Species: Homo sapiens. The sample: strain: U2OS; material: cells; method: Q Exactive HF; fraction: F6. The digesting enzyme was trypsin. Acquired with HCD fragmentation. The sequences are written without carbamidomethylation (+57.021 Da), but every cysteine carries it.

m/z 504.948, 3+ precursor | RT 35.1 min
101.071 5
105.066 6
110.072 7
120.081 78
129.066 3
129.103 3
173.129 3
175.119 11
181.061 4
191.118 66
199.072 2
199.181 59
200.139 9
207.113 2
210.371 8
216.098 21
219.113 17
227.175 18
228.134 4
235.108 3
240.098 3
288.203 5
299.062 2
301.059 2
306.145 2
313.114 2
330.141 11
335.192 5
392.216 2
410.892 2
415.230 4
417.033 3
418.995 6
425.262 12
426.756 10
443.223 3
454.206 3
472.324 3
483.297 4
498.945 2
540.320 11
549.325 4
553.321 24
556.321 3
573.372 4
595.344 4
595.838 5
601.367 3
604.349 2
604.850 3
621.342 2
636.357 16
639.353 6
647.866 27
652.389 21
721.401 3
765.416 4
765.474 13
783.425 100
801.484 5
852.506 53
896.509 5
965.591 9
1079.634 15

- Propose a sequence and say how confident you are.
  AFSQNISLVQHLR - 0.99

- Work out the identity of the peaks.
  101.07 → Imm-Q
110.07 → Imm-H
120.08 → Imm-F
175.12 → y(1)
191.12 → a(2)
200.14 → internal NI-CO
207.11 → internal FS-CO
216.10 → internal SQ
219.11 → b(2)
228.13 → internal NI
235.11 → internal FS
288.20 → y(2)
306.15 → b(3)
330.14 → internal SQN
425.26 → y(3)
426.76 → y(7)^2
443.22 → internal SQNI
483.30 → y(8)^2
498.95 → parent-H2O^3
540.32 → y(9)^2
553.32 → y(4)
595.34 → y(10)-H2O^2
595.84 → y(10)-NH3^2
604.35 → y(10)^2
604.85 → y(10)^2 13C
639.35 → y(11)-NH3^2
647.87 → y(11)^2
652.39 → y(5)
721.40 → y(12)^2
765.47 → y(6)
852.51 → y(7)
965.59 → y(8)
1079.63 → y(9)

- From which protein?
  Zinc finger protein 69 homolog (ZFP69, Q49AA0), residues 363 to 375.

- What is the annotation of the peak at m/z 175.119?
  m/z 175.119 is y(1): the last residue (R), charge 1+.